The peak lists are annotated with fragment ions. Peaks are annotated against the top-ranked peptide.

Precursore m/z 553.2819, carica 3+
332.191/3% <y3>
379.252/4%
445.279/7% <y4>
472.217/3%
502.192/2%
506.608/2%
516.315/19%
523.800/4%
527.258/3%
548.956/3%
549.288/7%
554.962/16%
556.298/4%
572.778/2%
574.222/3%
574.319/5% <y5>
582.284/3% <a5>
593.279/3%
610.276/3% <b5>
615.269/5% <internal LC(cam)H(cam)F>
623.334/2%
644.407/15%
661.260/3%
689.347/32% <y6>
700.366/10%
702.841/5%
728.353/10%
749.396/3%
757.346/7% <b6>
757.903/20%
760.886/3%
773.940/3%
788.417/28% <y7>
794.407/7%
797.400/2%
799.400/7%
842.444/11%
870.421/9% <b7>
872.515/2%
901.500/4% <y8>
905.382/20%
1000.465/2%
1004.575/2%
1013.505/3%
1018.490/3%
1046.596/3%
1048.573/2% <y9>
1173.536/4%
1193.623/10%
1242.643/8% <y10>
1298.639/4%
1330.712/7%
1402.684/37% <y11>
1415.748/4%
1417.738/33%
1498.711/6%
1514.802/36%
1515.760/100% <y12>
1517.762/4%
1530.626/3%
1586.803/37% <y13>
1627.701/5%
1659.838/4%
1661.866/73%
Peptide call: AALC(cam)H(cam)FIVDELNAK
How sure: fairly high, 90%
PTMs: carbamidomethylation on C4 and carbamidomethylation on H5 | Molecular formula: C73H116N20O22S | Calculated monoisotopic mass: 1656.8294 Da | Bonds covered: 11 of 13 | Species: Mus musculus | Measured neutral mass: 1656.824 Da | Residues the ladder does not order: N12-K14

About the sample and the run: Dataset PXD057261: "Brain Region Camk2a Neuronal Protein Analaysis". The biological material was derived from Mus musculus. Experimental condition: extract: BONCAT-labelled protein enrichment (DBCO beads). The protease used was trypsin. The mass spectrometer was timsTOF Pro.